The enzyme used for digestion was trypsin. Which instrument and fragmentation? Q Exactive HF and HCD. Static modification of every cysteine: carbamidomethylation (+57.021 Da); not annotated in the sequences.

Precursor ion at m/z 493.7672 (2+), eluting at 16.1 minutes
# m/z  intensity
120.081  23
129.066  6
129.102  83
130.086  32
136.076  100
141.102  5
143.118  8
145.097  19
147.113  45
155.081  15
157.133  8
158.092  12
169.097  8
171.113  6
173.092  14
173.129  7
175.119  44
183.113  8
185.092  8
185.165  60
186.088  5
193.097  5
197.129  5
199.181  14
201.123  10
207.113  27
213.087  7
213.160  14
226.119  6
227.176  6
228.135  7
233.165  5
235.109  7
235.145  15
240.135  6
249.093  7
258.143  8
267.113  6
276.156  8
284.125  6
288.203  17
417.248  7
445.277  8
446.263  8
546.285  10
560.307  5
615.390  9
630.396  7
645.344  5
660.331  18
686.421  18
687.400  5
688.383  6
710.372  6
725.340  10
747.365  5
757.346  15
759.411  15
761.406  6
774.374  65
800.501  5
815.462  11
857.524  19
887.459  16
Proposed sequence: VLNNEEIR
Conf.: almost certain
Modifications: none
Calculated monoisotopic mass: 985.5193 Da
Mass error: +0.6 ppm
Bond coverage: 7 of 7
Neutral mass: 985.520 Da
Annotated peaks: {"175.119": "y1", "288.203": "y2", "417.248": "y3", "546.285": "y4", "660.331": "y5", "774.374": "y6", "887.459": "y7", "213.160": "b2", "158.092": "y1-NH3", "757.346": "y6-NH3", "185.165": "a2"}